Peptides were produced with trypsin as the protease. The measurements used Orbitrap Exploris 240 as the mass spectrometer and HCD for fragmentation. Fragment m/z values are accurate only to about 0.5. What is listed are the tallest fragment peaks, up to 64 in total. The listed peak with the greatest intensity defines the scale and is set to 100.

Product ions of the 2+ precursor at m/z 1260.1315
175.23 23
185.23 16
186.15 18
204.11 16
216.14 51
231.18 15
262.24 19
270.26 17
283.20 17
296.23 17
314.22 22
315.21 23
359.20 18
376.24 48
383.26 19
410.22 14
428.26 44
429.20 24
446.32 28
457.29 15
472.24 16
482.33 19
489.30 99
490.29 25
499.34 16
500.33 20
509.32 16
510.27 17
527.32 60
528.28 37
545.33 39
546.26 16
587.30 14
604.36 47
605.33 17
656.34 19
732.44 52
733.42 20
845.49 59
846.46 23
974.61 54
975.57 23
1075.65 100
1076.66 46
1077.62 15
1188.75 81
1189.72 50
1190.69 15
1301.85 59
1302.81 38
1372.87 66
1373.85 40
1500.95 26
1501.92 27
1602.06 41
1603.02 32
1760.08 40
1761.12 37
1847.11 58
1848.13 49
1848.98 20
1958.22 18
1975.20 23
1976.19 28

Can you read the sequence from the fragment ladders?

Precursor at m/z 1260.1315 and 2+, hence neutral mass 2518.248 Da.

y-ion series, C-terminus onward, starting at 19.018 (water plus a proton):
y1 175.23: +156.21 = R
y2 262.24: +87.01 = S
y3 376.24: +114.00 = N
y4 489.30: +113.06 = L/I
y5 604.36: +115.06 = D
y6 732.44: +128.08 = K/Q
y7 845.49: +113.05 = L/I
y8 974.61: +129.12 = E
y9 1075.65: +101.04 = T
y10 1188.75: +113.10 = L/I
y11 1301.85: +113.10 = L/I
y12 1372.87: +71.02 = A
y13 1500.95: +128.08 = K/Q
y14 1602.06: +101.11 = T
y16 1760.08: +158.02 = tentatively A + S, or G + T, order unknown
y17 1847.11: +87.03 = S
y18 1975.20: +128.09 = K/Q
Subtracting the last y ion from MH+: 544.06 = an unresolved gap

b ladder from the N-terminus, baseline proton = 1.007:
b2 231.18: +230.17 = tentatively D + D, or E + T, or M + V, order unknown
b4 446.32: +215.14 = tentatively K/Q + S, or N + T, order unknown
b5 545.33: +99.01 = V

The steps fix {230.17}{215.14}V(K/Q)S{158.02}T(K/Q)ALLTEL(K/Q)DLNSR, where a mass stands for residues that they leave open. Mass does not tell L from I, so L stands for either.

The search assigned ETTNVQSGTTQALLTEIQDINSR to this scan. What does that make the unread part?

- ET: calculated 230.090, observed 230.17
- TN: calculated 215.091, observed 215.14
- GT: calculated 158.069, observed 158.02
The peptide's calculated mass is 2518.251 Da.

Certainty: very high, 99%
Matched peaks: 175.23: y1, 231.18: b2, 262.24: y2, 314.22: b3-18, 315.21: b3-17, 359.20: y3-17, 376.24: y3, 428.26: b4-18, 446.32: b4, 489.30: y4, 490.29: y4 isotope, 527.32: b5-18, 545.33: b5, 546.26: b5 isotope, 587.30: y5-17, 604.36: y5, 605.33: y5 isotope, 656.34: b6-17, 732.44: y6, 733.42: y6 isotope, 845.49: y7, 846.46: y7 isotope, 974.61: y8, 975.57: y8 isotope, 1075.65: y9, 1076.66: y9 isotope, 1188.75: y10, 1189.72: y10 isotope, 1301.85: y11, 1302.81: y11 isotope, 1372.87: y12, 1373.85: y12 isotope, 1500.95: y13, 1501.92: y13 isotope, 1602.06: y14, 1603.02: y14 isotope, 1760.08: y16, 1761.12: y16 isotope, 1847.11: y17, 1848.13: y17 isotope, 1975.20: y18, 1976.19: y18 isotope